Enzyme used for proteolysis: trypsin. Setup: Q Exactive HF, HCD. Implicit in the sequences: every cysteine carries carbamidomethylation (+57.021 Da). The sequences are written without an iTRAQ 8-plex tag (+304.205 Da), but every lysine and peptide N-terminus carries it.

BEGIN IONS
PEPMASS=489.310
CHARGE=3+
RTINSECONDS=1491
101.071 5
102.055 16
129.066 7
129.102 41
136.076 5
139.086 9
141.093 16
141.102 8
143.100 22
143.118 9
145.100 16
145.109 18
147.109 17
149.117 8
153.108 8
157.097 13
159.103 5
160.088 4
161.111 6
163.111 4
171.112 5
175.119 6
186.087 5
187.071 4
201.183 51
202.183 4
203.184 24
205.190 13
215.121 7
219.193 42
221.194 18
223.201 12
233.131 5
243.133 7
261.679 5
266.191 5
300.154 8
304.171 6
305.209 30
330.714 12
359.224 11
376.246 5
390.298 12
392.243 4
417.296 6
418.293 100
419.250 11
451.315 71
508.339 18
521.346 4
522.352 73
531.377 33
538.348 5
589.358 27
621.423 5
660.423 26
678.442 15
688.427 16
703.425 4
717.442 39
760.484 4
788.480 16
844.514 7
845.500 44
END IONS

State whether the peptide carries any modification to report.
None to report.

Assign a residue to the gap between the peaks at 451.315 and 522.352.
Difference 71.037, in line with alanine (A) (residue mass 71.037).

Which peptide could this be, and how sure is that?
ILEGAGVAK
Chance of being right: 0.99

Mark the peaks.
451.315 y1; 522.352 y2; 261.679 y2++; 621.423 y3; 678.442 y4; 418.293 b1; 531.377 b2; 660.423 b3; 717.442 b4; 788.480 b5; 845.500 b6; 390.298 a1; 760.484 a5; 101.071 int GA-CO; 129.066 int GA; 129.102 int GV-CO; 143.118 int VA-CO; 157.097 int GV; 171.112 int VA; 186.087 int GAG; 187.071 int EG; 243.133 int LE; 300.154 int LEG; 102.055 immonium E; 305.209 tag ion

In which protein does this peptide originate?
Aconitate hydratase B (MAE_61240, B0JK92), residues 713 to 721.

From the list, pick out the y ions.
y1, y2, y3 and y4.

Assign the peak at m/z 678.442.
You are looking at y4 at m/z 678.442, which corresponds to the last 4 residues (GVAK), charge 1+.